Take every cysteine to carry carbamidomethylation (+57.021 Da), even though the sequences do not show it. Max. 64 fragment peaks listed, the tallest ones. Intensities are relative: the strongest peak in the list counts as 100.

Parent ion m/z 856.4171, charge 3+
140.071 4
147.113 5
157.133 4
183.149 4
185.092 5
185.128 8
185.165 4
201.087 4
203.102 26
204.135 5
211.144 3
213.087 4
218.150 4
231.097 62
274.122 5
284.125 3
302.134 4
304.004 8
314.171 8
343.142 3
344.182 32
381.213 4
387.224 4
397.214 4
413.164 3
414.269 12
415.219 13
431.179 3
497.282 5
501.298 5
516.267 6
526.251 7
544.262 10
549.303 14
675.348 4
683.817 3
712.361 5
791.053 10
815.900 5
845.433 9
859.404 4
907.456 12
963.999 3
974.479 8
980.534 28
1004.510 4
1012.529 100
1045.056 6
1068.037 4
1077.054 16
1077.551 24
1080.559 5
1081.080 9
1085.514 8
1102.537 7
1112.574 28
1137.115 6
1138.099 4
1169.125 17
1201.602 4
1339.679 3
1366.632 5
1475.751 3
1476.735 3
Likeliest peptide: ICSIYTQSGENLVQEGSEASPIGK
Assignment confidence: good, 90%
Other candidates: none found
PTMs: only the fixed ones
Bonds covered: 9 of 23
Neutral mass: 2566.229 Da
Ions assigned:
mz,ion
147.113,y1
204.135,y2
274.122,b2
343.142,b3-H2O
414.269,y4
501.298,y5
845.433,y9
974.479,y10
1085.514,y11-NH3
1102.537,y11
1201.602,y12
1366.632,b12
Another precursor seems to contribute: TELAEPIAIRPTSETVM(ox)YPAYAK, charge 3, m/z 856.44; its peaks: y2 218.150, b2 231.097, b3 344.182, y3 381.213, b4 415.219, b5 544.262, y5 549.303, y6 712.361, y7 859.404

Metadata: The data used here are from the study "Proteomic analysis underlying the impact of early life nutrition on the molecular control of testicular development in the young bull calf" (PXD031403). Species: Bos taurus. Experimental condition: material: testes parenchyma. Peptides were generated by digestion with trypsin. Setup: Q Exactive, HCD.